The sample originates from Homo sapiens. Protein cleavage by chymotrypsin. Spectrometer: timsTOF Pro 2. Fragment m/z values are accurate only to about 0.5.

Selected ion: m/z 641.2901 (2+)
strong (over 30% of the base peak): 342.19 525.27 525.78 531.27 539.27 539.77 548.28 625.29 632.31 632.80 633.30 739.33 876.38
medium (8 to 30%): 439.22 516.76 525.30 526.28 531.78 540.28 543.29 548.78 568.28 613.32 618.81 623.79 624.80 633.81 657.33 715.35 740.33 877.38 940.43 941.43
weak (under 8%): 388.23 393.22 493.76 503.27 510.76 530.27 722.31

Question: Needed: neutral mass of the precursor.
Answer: Taking the proton mass 1.00728 off the m/z and then multiplying by 2 gives 1280.566 Da.

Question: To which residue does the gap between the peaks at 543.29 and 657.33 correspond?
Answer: Spacing 114.04 -> asparagine (N), residue mass 114.04.

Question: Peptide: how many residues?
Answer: Length: 11 residues.

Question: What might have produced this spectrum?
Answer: GYGKHNGPEHW - 99%

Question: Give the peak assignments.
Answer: 342.19 y2, 388.23 b4-H2O, 493.76 y8-H2O²⁺, 525.27 b5-H2O, 530.27 b10-H2O²⁺, 531.27 y9²⁺, 539.27 b10²⁺, 543.29 b5, 568.28 y4, 625.29 y5, 632.31 precursor-H2O²⁺, 657.33 b6, 722.31 y6-NH3, 739.33 y6, 740.33 y6 iso1, 876.38 y7, 877.38 y7 iso1, 940.43 b9, 941.43 b9 iso1

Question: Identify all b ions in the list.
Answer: b5, b6, b9 and b10.

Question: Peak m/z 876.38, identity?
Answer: The peak at m/z 876.38 is the ion y7, which here means the last 7 residues (HNGPEHW), charge 1+.